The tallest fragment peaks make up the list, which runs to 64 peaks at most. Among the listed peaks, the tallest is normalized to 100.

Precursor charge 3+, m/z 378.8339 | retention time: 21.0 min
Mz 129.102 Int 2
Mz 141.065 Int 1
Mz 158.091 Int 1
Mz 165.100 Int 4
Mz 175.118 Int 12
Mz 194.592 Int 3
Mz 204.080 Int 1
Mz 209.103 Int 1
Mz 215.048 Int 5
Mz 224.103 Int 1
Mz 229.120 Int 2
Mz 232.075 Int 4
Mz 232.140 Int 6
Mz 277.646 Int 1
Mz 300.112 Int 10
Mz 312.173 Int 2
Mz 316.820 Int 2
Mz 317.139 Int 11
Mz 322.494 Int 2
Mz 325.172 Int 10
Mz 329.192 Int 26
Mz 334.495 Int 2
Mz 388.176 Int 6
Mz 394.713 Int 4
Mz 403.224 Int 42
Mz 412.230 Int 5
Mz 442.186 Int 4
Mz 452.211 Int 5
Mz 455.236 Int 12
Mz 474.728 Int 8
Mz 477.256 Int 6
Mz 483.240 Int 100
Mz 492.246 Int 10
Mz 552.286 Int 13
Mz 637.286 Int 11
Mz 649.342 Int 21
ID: AC(cam)RPPGS(ph)PGR [99%]
Modifications: carbamidomethylation on C2 and phosphorylation on S7
Formula: C42H72N17O16PS
Error: -0.2 ppm
Share of listed intensity explained: 78%
Bonds covered: 5 of 9
Taxon: Homo sapiens
Neutral mass: 1133.480 Da
Stretches of unproven order: A1-C2, P4-S7
Fragment ions:
Mz 129.102 Int 2 (?)
Mz 141.065 Int 1 (?)
Mz 158.091 Int 1 (y1-NH3)
Mz 165.100 Int 4 (y3++)
Mz 175.118 Int 12 (y1)
Mz 194.592 Int 3 (b3++)
Mz 204.080 Int 1 (a2)
Mz 209.103 Int 1 (?)
Mz 215.048 Int 5 (?)
Mz 224.103 Int 1 (?)
Mz 229.120 Int 2 (?)
Mz 232.075 Int 4 (b2)
Mz 232.140 Int 6 (y2)
Mz 277.646 Int 1 (?)
Mz 300.112 Int 10 (?)
Mz 312.173 Int 2 (?)
Mz 316.820 Int 2 (?)
Mz 317.139 Int 11 (int. C(cam)R)
Mz 322.494 Int 2 (?)
Mz 325.172 Int 10 (y7-H3PO4++)
Mz 329.192 Int 26 (y3)
Mz 334.495 Int 2 (?)
Mz 388.176 Int 6 (b3)
Mz 394.713 Int 4 (?)
Mz 403.224 Int 42 (y8-H3PO4++)
Mz 412.230 Int 5 (?)
Mz 442.186 Int 4 (?)
Mz 452.211 Int 5 (y8++)
Mz 455.236 Int 12 (y5-H3PO4)
Mz 474.728 Int 8 (?)
Mz 477.256 Int 6 (?)
Mz 483.240 Int 100 (y9-H3PO4++)
Mz 492.246 Int 10 (?)
Mz 552.286 Int 13 (y6-H3PO4)
Mz 637.286 Int 11 (?)
Mz 649.342 Int 21 (y7-H3PO4)

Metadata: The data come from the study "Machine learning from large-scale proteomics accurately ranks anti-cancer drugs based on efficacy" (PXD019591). Source organism: Homo sapiens. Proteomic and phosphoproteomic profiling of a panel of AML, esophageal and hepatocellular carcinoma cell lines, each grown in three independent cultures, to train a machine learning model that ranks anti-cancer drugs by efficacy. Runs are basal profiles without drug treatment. Sample details: material: cancer cell line. Proteolytic enzyme: trypsin. Data were collected on Q Exactive Plus.